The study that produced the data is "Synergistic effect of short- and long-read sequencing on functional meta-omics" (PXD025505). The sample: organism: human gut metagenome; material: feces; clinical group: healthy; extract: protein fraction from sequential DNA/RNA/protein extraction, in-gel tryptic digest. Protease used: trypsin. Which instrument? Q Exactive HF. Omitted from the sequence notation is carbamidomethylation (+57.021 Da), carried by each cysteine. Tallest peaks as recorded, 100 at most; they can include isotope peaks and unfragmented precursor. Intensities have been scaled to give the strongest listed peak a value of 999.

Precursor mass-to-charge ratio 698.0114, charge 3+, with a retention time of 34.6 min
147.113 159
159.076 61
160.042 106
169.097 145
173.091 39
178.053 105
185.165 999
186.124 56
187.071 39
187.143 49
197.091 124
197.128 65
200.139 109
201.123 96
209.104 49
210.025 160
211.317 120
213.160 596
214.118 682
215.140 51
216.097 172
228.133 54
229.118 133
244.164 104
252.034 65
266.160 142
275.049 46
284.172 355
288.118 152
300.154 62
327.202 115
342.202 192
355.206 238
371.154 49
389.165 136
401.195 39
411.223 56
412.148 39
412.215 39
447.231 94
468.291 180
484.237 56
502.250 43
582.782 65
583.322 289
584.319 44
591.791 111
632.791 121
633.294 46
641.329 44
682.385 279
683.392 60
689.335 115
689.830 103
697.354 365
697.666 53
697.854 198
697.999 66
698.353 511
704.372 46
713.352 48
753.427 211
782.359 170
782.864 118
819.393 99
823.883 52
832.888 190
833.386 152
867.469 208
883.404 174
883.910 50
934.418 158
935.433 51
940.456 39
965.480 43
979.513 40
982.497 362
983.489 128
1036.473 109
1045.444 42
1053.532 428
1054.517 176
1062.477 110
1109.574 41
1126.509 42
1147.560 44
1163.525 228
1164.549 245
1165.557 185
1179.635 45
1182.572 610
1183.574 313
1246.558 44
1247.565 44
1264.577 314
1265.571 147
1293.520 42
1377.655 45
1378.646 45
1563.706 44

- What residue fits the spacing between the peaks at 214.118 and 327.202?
  Gap of 113.084 observed, consistent with residue mass 113.084 for leucine or isoleucine (L/I).

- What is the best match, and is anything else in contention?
  VNLTTGEITTQDDEKYHK
Confidence: 99%

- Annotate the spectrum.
  214.12 b(2) | 284.17 y(2) | 1264.58 y(10) | 1163.53 y(9) | 832.89 y(14)++ | 883.40 y(15)++ | 782.36 y(13)++ | 147.11 y(1) | 934.42 y(7) | 288.12 internal TGE | 833.39 y(14)++ M+1 | 1265.57 y(10) M+1 | 266.16 y(2)-H2O | 389.17 internal TTGE | 197.09 b(2)-NH3 | 632.79 y(10)++ | 782.86 y(13)++ M+1 | 689.34 y(11)++ | 327.20 b(3) | 1062.48 y(8) | 819.39 y(6) | 447.23 y(3) | 300.15 internal GEI | 411.22 b(4)-NH3 | 186.12 a(2) | 823.88 y(14)-H2O++ | 883.91 y(15)++ M+1 | 704.37 y(5) | 633.29 y(10)++ M+1 | 1377.66 y(11) | 1563.71 y(13) | 1246.56 y(10)-H2O | 1247.57 y(10)-H2O M+1 | 1045.44 y(8)-NH3 | 401.20 y(6)-H2O++

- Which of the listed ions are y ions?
  y1, y2, y3, y5, y6, y7, y8, y9, y10, y11, y13, y14 and y15.

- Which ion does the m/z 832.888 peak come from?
  At m/z 832.888 the ion is y(14)++, which denotes the last 14 residues (TGEITTQDDEKYHK), charge 2+.